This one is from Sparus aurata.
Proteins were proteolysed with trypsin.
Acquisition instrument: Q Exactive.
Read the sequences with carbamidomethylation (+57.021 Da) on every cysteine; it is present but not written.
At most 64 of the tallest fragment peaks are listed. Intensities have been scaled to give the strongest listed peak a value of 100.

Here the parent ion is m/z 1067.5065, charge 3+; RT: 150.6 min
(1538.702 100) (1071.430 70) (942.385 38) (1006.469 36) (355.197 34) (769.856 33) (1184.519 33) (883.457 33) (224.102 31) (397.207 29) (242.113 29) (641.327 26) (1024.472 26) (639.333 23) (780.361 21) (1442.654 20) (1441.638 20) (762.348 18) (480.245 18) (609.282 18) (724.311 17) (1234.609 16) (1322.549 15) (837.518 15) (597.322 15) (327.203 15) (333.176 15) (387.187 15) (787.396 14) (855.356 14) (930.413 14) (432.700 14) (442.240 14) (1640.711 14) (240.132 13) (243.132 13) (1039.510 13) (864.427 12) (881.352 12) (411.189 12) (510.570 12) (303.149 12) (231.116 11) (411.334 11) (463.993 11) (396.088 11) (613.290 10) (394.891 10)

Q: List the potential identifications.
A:
#1 VMLGTDYPFPLGELEPGSLIESMDEFDAK (confident)

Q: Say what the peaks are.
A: 333.176 y3, 480.245 y4, 609.282 y5, 724.311 y6, 855.356 y7, 942.385 y8, 1071.430 y9, 1184.519 y10, 1441.638 y13, 1538.702 y14, 769.856 y14(2+), 231.116 b2, 780.361 b7, 1024.472 b9, 1234.609 b11, 762.348 b7-18, 1006.469 b9-18, 224.102 int. PGS-18, 242.113 int. PGS, 243.132 int. EL, 355.197 int. PGSL, 387.187 int. LGTD, 397.207 int. PLGE, 597.322 int. PGSLIE, 639.333 int. PLGELE, 641.327 int. PFPLGE, 1442.654 y13 13C

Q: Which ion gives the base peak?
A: That's y14 at m/z 1538.702, in other words the last 14 residues (PGSLIESMDEFDAK), charge 1+.

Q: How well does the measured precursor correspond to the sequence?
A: A theoretical m/z of 1067.5067 puts the error at -0.1 ppm.

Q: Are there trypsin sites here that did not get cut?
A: No missed cleavages.

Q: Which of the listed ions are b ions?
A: b2, b7, b9 and b11.